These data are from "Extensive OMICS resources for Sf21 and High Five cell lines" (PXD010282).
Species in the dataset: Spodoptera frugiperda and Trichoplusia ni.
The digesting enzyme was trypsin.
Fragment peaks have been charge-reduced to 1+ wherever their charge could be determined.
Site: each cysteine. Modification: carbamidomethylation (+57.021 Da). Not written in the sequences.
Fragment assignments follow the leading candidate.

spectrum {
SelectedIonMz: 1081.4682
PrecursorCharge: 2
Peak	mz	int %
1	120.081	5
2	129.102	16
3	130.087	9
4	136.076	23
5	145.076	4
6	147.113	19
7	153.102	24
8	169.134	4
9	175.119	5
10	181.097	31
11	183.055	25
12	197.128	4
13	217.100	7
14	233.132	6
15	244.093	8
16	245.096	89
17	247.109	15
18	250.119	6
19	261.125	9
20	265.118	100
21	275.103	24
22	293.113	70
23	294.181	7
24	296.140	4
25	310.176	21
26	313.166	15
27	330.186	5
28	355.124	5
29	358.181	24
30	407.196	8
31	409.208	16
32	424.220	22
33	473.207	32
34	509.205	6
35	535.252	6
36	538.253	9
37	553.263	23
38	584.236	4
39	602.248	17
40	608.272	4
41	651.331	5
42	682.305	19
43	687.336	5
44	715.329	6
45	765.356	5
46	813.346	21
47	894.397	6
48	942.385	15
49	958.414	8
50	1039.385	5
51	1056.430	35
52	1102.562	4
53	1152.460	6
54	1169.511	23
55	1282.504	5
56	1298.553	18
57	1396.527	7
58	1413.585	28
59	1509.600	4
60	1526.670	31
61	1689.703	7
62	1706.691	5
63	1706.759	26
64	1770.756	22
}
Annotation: 147.113 (y1+); 310.176 (y2+); 424.220 (y3+); 553.263 (y4+); 682.305 (y5+); 813.346 (y6+); 942.385 (y7+); 1056.430 (y8+); 1169.511 (y9+); 1298.553 (y10+); 1413.585 (y11+); 1526.670 (y12+); 1770.756 (y14+); 293.113 (b2+); 129.102 (y1-H2O+); 130.087 (y1-NH3+); 407.196 (y3-NH3+); 535.252 (y4-H2O+); 1706.759 (y14-CH4SO+); 275.103 (b2-H2O+); 265.118 (a2+); 169.134 (internal-VP-CO); 197.128 (internal-VP); 217.100 (internal-PM[+15.9949]-CO); 233.132 (internal-M[+15.9949]L-CO); 244.093 (internal-NE); 245.096 (internal-PM[+15.9949]); 261.125 (internal-M[+15.9949]L); 358.181 (internal-PM[+15.9949]L); 473.207 (internal-PM[+15.9949]LD); 602.248 (internal-PM[+15.9949]LDE); 715.329 (internal-PM[+15.9949]LDEL); 136.076 (imm Y)
Best match: EYVPM[+15.9949]LDELNEMEENYK (0.99)
Formula: C93H140N20O35S2
Precursor mass error: -0.6 ppm
Matched intensity: 75%
Stretches of unproven order: E1-Y2, P4-M5